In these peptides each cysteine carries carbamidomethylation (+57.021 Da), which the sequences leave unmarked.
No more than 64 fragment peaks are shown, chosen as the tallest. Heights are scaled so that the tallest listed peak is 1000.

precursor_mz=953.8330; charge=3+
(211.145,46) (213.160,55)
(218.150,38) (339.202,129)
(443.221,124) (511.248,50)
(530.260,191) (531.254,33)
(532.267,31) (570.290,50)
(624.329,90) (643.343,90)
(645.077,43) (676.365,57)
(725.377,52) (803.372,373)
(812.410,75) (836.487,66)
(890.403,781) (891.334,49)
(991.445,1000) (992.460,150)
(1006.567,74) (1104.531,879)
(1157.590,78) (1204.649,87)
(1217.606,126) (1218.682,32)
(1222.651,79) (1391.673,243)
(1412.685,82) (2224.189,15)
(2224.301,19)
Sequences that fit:
1. IVPLQGDITSPTFVSSLLTSCLSN[-17.0265]GAAK | tentative, 40%
Observed mass: 2858.477 Da
Peak identities:
- 211.145: internal PL
- 213.160: b2
- 218.150: y2
- 339.202: internal PLQ
- 443.221: y5
- 511.248: internal PLQGD
- 530.260: y6
- 643.343: y7
- 803.372: y8
- 836.487: b8
- 890.403: y9
- 991.445: y10
- 1006.567: b10-H2O
- 1104.531: y11
- 1204.649: b12-H2O
- 1217.606: y12
- 1222.651: b12
- 1391.673: y14

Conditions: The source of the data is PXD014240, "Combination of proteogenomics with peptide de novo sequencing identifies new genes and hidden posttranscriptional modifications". The origin of the sample is Sordaria macrospora. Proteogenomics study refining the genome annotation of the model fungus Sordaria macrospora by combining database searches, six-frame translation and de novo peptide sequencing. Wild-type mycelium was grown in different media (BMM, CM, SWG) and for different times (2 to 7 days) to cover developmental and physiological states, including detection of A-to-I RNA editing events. Sample details: strain: R19027 (wild type); genotype: wild type; genome: PRJNA391581; material: mycelium; time: 7 days; medium: BMM liquid medium; method: trypsin digestion, pH 8. The sample was digested using trypsin.